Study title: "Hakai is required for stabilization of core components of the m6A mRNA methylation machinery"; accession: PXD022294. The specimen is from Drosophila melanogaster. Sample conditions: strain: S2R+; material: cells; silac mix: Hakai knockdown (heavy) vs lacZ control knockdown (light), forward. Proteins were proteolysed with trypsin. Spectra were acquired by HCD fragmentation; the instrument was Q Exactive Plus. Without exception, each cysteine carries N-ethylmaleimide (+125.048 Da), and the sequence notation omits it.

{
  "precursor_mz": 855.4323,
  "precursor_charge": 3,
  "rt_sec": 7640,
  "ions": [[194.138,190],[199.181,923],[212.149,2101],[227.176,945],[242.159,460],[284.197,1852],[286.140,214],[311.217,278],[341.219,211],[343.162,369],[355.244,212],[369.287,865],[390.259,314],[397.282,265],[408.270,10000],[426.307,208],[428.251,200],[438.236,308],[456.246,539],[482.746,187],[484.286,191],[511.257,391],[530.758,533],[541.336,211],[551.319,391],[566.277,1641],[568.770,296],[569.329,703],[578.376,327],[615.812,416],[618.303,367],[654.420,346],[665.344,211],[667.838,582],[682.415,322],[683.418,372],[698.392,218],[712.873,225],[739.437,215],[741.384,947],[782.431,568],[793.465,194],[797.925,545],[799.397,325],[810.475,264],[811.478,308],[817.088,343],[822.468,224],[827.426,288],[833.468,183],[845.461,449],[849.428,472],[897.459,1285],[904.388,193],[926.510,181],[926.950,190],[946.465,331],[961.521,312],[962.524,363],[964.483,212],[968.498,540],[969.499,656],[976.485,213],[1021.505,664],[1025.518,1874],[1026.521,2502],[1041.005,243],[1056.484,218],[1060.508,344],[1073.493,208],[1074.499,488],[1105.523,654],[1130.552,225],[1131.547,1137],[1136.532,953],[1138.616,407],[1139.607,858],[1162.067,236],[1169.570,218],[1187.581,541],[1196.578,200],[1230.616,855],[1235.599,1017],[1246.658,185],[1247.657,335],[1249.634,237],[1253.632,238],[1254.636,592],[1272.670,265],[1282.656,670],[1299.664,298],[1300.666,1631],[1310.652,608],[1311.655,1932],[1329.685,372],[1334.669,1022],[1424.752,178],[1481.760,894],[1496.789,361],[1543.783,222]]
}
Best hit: DR(+10.01)LEAFGFNAVVVDGHDVEELSK(+8.01), probability 99%
Intensity explained: 25%
Source protein: transketolase (Tkt, Q9VHN7)
Observed mass: 2563.275 Da
Residues the ladder does not order: R2-G7, S22-K23
Assignments: 242.159 is y2, 355.244 is y3, 484.286 is y4, 827.426 is y7, 964.483 is y8, 482.746 is y8²⁺, 1021.505 is y9, 511.257 is y9²⁺, 1136.532 is y10, 568.770 is y10²⁺, 1235.599 is y11, 618.303 is y11²⁺, 1334.669 is y12, 667.838 is y12²⁺, 817.088 is y22³⁺, 799.397 is b7, 946.465 is b8, 1060.508 is b9, 530.758 is b9²⁺, 1131.547 is b10, 566.277 is b10²⁺, 1230.616 is b11, 615.812 is b11²⁺, 1329.685 is b12, 665.344 is b12²⁺, 1543.783 is b14, 926.950 is b17²⁺, 976.485 is b18²⁺, 1041.005 is b19²⁺, 1105.523 is b20²⁺, 1162.067 is b21²⁺, 1196.578 is b22-H2O²⁺, 849.428 is prec-H2O³⁺